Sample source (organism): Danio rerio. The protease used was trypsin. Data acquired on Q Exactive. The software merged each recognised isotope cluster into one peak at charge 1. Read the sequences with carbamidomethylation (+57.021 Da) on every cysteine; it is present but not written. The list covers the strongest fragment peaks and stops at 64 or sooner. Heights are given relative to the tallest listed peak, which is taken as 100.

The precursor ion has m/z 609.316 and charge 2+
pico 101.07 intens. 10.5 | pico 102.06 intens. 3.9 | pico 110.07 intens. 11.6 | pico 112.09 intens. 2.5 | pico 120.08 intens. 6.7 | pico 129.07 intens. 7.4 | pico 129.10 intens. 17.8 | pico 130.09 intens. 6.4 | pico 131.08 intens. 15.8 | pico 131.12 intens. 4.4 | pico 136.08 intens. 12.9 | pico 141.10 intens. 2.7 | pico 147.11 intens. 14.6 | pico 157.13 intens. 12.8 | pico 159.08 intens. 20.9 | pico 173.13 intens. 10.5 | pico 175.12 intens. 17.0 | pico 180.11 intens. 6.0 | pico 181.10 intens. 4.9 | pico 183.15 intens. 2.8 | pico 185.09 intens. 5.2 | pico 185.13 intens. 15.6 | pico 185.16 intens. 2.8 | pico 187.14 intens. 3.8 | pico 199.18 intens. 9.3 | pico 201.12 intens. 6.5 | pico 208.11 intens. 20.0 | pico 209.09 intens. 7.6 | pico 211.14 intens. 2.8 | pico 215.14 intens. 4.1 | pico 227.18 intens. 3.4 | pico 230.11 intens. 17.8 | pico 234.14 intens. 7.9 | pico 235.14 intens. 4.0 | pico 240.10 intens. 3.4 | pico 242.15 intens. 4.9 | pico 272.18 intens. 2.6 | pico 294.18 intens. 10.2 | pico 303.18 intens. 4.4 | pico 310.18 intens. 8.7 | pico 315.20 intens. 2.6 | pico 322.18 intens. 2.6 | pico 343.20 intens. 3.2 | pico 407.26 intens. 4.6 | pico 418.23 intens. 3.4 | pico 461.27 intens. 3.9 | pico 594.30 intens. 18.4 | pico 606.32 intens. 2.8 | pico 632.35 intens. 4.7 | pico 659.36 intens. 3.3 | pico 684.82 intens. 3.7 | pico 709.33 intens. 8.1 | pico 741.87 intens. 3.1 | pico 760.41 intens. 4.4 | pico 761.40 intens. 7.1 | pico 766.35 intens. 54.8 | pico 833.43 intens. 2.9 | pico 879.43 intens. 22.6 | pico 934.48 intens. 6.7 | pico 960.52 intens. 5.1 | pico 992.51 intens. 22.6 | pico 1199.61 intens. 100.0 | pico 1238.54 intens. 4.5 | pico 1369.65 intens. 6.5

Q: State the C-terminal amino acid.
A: Arginine [R].

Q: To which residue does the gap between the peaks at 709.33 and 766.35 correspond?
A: Peak-to-peak difference 57.02; matches glycine (G), residue mass 57.02.

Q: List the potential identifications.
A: QPLLGDQYQR
Probability correct: 0.99

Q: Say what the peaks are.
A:
a1 101.07
imm. R-17 112.09
imm. Y 136.08
y1 175.12
b2-18 208.11
b2-17 209.09
y2 303.18
b3-17 322.18
y4 594.30
b6-18 606.32
y5 709.33
y6 766.35
y7 879.43
y8 992.51

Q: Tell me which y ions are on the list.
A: y1, y2, y4, y5, y6, y7 and y8.

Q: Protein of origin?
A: 5,6-dihydroxyindole-2-carboxylic acid oxidase isoform X1 (tyrp1a, A0AC58G2C5), residues 504 to 513.

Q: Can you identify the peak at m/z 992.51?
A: m/z 992.51 = y8; the last 8 residues (LLGDQYQR), charge 1+.

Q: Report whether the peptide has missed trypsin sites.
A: None.